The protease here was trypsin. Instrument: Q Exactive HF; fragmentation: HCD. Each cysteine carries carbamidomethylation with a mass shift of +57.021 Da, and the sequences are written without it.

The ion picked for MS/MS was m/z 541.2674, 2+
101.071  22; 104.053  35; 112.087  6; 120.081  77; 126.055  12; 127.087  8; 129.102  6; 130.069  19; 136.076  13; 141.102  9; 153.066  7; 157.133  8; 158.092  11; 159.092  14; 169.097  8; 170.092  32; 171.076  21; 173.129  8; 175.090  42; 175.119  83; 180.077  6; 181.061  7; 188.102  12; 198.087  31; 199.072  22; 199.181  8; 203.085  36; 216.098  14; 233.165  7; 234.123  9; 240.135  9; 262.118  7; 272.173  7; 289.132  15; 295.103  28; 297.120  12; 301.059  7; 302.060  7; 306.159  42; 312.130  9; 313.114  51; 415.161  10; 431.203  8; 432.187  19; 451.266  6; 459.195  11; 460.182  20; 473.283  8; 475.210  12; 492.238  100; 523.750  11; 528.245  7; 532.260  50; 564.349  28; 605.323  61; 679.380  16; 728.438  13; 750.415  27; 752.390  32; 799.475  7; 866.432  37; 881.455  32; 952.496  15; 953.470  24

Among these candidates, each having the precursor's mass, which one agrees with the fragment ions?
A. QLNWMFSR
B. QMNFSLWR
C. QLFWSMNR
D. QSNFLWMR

Candidate D, QSNFLWMR. Count the b and y ions that match: 2 for A, 2 for B, 2 for C and 8 for D.

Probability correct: 0.99
Identified fragments: [(492.238, "y3"), (175.119, "y1"), (120.081, "Imm-F"), (605.323, "y4"), (313.114, "b3-NH3"), (532.260, "parent-H2O++"), (306.159, "y2"), (866.432, "y6"), (104.053, "Imm-M"), (752.390, "y5"), (198.087, "b2-H2O"), (953.470, "y7"), (199.072, "b2-NH3"), (101.071, "a1"), (460.182, "b4-NH3"), (289.132, "y2-NH3"), (159.092, "Imm-W"), (216.098, "b2"), (475.210, "y3-NH3"), (188.102, "a2"), (158.092, "y1-NH3"), (459.195, "b4-H2O"), (234.123, "NF-CO internal"), (312.130, "b3-H2O"), (262.118, "NF internal"), (112.087, "Imm-R-NH3")]